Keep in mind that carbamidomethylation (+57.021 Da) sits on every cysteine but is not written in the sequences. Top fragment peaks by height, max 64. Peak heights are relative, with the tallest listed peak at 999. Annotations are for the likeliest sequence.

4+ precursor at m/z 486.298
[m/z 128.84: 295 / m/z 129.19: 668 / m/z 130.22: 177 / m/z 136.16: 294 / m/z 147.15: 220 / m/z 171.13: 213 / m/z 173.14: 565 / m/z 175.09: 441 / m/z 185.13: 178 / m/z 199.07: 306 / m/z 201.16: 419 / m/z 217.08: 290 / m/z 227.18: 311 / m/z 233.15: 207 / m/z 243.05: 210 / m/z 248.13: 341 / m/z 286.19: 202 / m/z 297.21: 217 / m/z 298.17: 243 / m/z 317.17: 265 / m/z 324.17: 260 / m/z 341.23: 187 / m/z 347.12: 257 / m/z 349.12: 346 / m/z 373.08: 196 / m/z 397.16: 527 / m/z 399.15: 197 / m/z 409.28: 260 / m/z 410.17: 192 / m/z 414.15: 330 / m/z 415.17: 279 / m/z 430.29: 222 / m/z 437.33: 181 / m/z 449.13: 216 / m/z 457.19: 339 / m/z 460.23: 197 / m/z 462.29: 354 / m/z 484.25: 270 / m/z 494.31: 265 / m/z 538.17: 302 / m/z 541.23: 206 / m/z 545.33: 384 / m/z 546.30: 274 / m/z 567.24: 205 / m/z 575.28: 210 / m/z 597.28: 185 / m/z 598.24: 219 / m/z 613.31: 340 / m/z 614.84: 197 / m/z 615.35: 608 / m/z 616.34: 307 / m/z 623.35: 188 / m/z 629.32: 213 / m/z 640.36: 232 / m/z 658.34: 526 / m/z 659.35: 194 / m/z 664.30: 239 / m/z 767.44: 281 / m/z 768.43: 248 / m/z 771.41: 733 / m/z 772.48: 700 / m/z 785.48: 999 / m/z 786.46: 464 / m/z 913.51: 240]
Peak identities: {"y7": 785.48, "b5": 615.35, "y3 2+": 175.09, "y4": 462.29, "y3": 349.12, "y2": 248.13, "b5 13C": 616.34, "y7-H2O": 767.44, "b4": 484.25, "y8": 913.51, "y12 2+": 664.30, "y1": 147.15, "y5": 575.28, "y11 2+": 614.84, "b5-H2O": 597.28}
Peptide: LKELMVSEVKPIIITTK
Posterior probability: 99%
Runners-up: nothing close
Chemical formula: C89H160N20O25S; Calculated mass: 1941.1584 Da; Bond coverage: 10 of 16; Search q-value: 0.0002; Protein match: Haloacid dehalogenase-like hydrolase (Tery_2614, Q111L5); Position in protein: 137-153

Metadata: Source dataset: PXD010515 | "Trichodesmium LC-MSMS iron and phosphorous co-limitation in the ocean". Biological source: Trichodesmium erythraeum IMS101. Experimental condition: strain: IMS101. The proteins were cleaved with trypsin. Data acquired on Orbitrap Fusion. The fragment scans are low resolution (about ±0.5 m/z).